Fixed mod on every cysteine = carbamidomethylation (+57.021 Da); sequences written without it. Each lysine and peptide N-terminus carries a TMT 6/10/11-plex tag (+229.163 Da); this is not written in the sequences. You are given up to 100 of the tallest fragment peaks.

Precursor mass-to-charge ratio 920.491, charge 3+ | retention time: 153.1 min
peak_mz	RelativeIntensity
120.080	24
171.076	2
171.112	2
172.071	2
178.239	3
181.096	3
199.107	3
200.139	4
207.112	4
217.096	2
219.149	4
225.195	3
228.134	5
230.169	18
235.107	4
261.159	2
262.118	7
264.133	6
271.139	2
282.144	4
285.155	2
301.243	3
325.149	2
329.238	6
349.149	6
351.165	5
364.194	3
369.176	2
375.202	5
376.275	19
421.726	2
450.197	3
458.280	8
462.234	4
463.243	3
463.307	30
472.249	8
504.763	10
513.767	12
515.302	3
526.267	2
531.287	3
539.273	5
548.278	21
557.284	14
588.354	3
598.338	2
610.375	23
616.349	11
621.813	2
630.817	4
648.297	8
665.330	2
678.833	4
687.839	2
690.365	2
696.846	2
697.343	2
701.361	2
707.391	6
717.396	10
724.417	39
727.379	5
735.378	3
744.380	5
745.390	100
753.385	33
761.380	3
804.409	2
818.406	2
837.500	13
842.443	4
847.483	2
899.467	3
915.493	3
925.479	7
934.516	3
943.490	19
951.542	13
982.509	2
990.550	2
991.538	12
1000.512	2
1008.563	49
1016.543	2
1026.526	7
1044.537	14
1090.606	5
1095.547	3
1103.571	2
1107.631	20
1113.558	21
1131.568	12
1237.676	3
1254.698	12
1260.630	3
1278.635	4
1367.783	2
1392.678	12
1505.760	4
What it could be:
* VEGTEPTTSFNLFVGNLNFSK | high
Calculated mass: 2758.4583 Da; Share of listed intensity explained: 76%; Bonds covered: 20 of 20; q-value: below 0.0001; Taxon: Felis catus; Observed mass: 2758.451 Da
Ions assigned:
m/z 120.08: F immonium
m/z 171.11: PT-CO internal
m/z 172.07: GN internal
m/z 181.10: PT-H2O internal
m/z 199.11: PT internal
m/z 200.14: NL-CO internal
m/z 207.11: SF-CO internal
m/z 217.10: SF-H2O internal
m/z 228.13: NL internal
m/z 230.17: tag ion
m/z 235.11: SF internal
m/z 261.16: LF internal
m/z 262.12: FN internal
m/z 271.14: VGN internal
m/z 285.16: GNL internal
m/z 301.24: a1
m/z 329.24: b1
m/z 349.15: SFN internal
m/z 375.20: FNL internal
m/z 376.28: y1
m/z 450.20: TSFN internal
m/z 458.28: b2
m/z 462.23: SFNL internal
m/z 463.31: y2
m/z 515.30: b3
m/z 588.35: a4
m/z 598.34: b4-H2O
m/z 610.38: y3
m/z 616.35: b4
m/z 648.30: PTTSFN internal
m/z 707.39: y4-NH3
m/z 717.40: a5
m/z 724.42: y4
m/z 727.38: b5-H2O
m/z 745.39: b5
m/z 837.50: y5
m/z 842.44: b6
m/z 915.49: a7
m/z 925.48: b7-H2O
m/z 934.52: y6-NH3
m/z 943.49: b7
m/z 951.54: y6
m/z 990.55: y7-H2O
m/z 991.54: y7-NH3
m/z 1008.56: y7
m/z 1016.54: a8
m/z 1026.53: b8-H2O
m/z 1044.54: b8
m/z 1090.61: y8-NH3
m/z 1103.57: a9
m/z 1107.63: y8
m/z 1113.56: b9-H2O
m/z 1131.57: b9
m/z 1237.68: y9-NH3
m/z 1254.70: y9
m/z 1260.63: b10-H2O
m/z 1278.64: b10
m/z 1367.78: y10
m/z 1392.68: b11
m/z 1505.76: b12

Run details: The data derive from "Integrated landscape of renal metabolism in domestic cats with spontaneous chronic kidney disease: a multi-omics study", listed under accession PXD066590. The origin of the sample is Felis catus. Experimental condition: material: kidney cortex. Digestion protease: trypsin. Run on Orbitrap Fusion Lumos.